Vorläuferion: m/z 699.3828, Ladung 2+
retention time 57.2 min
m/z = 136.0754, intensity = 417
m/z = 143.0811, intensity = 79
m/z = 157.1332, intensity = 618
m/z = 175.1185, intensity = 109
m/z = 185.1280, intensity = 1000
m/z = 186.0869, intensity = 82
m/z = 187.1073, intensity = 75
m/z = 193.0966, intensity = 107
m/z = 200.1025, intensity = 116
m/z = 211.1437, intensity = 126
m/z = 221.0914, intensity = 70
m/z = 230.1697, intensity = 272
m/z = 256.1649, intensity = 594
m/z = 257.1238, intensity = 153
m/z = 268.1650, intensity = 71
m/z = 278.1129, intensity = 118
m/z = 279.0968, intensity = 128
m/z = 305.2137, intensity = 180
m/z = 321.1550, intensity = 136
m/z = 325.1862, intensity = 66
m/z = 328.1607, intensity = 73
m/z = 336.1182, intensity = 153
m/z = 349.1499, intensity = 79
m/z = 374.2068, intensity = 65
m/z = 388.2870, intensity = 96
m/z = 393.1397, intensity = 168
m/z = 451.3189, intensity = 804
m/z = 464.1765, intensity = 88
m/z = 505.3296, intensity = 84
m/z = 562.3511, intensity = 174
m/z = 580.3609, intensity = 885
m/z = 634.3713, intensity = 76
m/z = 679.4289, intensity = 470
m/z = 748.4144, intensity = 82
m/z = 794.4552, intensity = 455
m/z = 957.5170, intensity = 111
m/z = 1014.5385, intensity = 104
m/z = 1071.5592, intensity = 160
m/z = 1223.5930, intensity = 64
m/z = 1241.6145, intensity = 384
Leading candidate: ALAAGGYDVEK[TMTpro]
Conf.: 99%
Runners-up: none in contention
Mods: a TMTpro tag on K11 | Precursor error: -0.9 ppm | Precursor neutral mass: 1396.751 Da
What each peak is:
- 136.0754: immonium Y
- 143.0811: int(AA)
- 157.1332: a2+
- 185.1280: b2+
- 186.0869: int(AGG)
- 193.0966: int(GY-CO)
- 200.1025: int(AAG)
- 221.0914: int(GY)
- 256.1649: b3+
- 257.1238: int(AAGG)
- 278.1129: int(GGY)
- 279.0968: int(YD)
- 305.2137: cleaved tag
- 336.1182: int(GYD)
- 349.1499: int(AGGY)
- 393.1397: int(GGYD)
- 451.3189: y1+
- 562.3511: y2-H2O+
- 580.3609: y2+
- 679.4289: y3+
- 794.4552: y4+
- 957.5170: y5+
- 1014.5385: y6+
- 1071.5592: y7+

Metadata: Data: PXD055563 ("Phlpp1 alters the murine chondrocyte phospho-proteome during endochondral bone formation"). The sample under study is from Mus musculus. Conditions of this sample: material: chondrocytes; extract: total protein (unenriched); fraction: 03. The peptides result from digestion with trypsin. MS instrument: Orbitrap Fusion Lumos.